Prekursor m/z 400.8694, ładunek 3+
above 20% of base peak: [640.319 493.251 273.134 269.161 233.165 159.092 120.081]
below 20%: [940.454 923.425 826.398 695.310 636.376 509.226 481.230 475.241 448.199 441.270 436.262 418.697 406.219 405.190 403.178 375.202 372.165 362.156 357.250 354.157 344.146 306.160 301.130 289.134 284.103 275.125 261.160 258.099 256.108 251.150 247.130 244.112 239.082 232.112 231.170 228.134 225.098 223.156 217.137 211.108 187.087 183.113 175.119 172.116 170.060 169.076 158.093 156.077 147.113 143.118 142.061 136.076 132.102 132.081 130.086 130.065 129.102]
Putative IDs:
* FINWFSHHL - 99%
Theoretical neutral mass: 1199.5876 Da | Precursor mass error: -1.0 ppm | Matched intensity: 70% | Organism: Homo sapiens | Measured neutral mass: 1199.586 Da | Stretches of unproven order: F1-I2
Peak identities: [(120.081, "Imm-F"), (132.102, "y1"), (159.092, "Imm-W"), (225.098, "internal SH"), (228.134, "internal IN"), (233.165, "a2"), (247.130, "y4 2+"), (251.150, "y2-H2O"), (261.160, "b2"), (269.161, "y2"), (273.134, "internal NW-CO"), (275.125, "internal HH"), (301.130, "internal NW"), (344.146, "internal SHH-H2O"), (354.157, "internal FSH-H2O"), (362.156, "internal SHH"), (372.165, "internal FSH"), (375.202, "b3"), (406.219, "y3"), (448.199, "internal NWF"), (475.241, "y4-H2O"), (493.251, "y4"), (509.226, "internal FSHH"), (640.319, "y5"), (826.398, "y6")]

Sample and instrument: The sample material stems from Homo sapiens. Conditions of this sample: clinical group: histologically normal; time: adult; material: monocytes; extract: basic reversed-phase peptide fractionation; method: basic reversed-phase fractionation, LTQ Orbitrap Elite; fraction: 07. Peptide fragmentation: HCD.